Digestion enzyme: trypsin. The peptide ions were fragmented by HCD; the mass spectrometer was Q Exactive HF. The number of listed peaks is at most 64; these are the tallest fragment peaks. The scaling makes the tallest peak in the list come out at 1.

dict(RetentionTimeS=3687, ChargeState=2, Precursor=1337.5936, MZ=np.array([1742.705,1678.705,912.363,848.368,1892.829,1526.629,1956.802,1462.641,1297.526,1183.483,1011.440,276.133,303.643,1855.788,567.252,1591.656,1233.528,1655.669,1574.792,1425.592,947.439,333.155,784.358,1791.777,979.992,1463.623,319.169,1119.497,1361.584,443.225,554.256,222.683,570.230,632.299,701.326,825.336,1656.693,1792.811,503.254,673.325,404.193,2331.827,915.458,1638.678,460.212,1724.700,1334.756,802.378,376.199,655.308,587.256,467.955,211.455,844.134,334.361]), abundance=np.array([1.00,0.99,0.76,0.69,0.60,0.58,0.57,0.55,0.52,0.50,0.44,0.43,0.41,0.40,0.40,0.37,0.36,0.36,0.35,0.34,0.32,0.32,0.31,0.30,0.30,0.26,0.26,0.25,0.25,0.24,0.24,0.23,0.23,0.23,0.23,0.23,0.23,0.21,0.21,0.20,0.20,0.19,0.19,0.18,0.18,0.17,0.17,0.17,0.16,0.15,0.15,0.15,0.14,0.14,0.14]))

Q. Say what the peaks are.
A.
319.169	y3
567.252	y5
825.336	y7
912.363	y8
1011.440	y9
1183.483	y11
1297.526	y12
1425.592	y13
1526.629	y14
1655.669	y15
1742.705	y16
1855.788	y17
276.133	b2
333.155	b3
404.193	b4
503.254	y5-CH4SO
632.299	y6-CH4SO
848.368	y8-CH4SO
947.439	y9-CH4SO
1233.528	y12-CH4SO
1361.584	y13-CH4SO
1462.641	y14-CH4SO
1678.705	y16-CH4SO
1724.700	y16-H2O
1892.829	y18-CH4SO
587.256	b6-H2O
701.326	b7-NH3
802.378	b8-NH3
915.458	b9-NH3
376.199	a4

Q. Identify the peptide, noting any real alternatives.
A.
* FQGASNLTLSETQNGDVSEETM(ox)GSR (confidence 99%)

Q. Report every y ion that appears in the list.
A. y3, y5, y7, y8, y9, y11, y12, y13, y14, y15, y16 and y17.